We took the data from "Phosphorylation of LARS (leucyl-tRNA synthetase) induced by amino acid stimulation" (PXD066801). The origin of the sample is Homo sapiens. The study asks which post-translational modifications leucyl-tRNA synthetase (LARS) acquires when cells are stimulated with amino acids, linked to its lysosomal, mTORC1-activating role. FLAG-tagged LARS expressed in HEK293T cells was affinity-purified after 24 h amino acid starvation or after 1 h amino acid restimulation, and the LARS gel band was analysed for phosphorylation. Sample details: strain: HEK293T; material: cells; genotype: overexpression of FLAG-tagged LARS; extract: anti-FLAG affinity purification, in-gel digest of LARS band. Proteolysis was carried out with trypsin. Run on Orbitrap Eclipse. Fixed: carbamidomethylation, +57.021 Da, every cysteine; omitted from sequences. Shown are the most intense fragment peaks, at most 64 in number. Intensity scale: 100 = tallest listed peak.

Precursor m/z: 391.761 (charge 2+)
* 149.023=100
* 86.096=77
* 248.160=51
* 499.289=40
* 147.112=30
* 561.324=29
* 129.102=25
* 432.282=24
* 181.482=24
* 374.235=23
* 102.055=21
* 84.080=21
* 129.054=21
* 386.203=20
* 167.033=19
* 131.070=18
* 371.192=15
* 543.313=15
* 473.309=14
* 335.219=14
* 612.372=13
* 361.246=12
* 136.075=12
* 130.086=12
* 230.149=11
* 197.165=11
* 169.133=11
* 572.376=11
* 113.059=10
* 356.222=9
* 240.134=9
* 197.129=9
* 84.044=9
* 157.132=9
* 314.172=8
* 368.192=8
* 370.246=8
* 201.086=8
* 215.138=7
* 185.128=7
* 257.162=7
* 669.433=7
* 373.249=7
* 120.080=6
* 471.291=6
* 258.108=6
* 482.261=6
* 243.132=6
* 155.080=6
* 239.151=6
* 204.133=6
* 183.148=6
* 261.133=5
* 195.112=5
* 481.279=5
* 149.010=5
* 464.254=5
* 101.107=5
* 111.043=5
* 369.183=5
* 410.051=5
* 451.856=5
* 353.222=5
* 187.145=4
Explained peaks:
- y1+ +K, 147.112
- y2+ +G, 204.133
- y4+ +GI, 374.235
- y5+ +V, 473.309
- y6+ +V, 572.376
- y7+ +P, 669.433
- y7++, 335.219
- y1-H2O+, 129.102
- y1-NH3+, 130.086
- a2+, 183.148
- imm. K-NH3, 84.080
- imm. L/I, 86.096
- imm. K, 101.107
Putative peptide: LPVVGIGK
P(correct): 99%
Modifications: none; Formula: C37H67N9O9; Theoretical neutral mass: 781.5062 Da; Bond coverage: 6 of 7; Source protein: tRNA:m(4)X modification enzyme TRM13 homolog (TRMT13, Q9NUP7); Location: 258-265; Taxon: Homo sapiens; Measured neutral mass: 781.507 Da
Another precursor seems to contribute: KQELLEALTK, charge 3, m/z 391.57; its peaks: y2+ 248.160, b2+ 257.162, y3+ 361.246, b3+ 386.203, y4+ 432.282, b4+ 499.289, y5+ 561.324, b5+ 612.372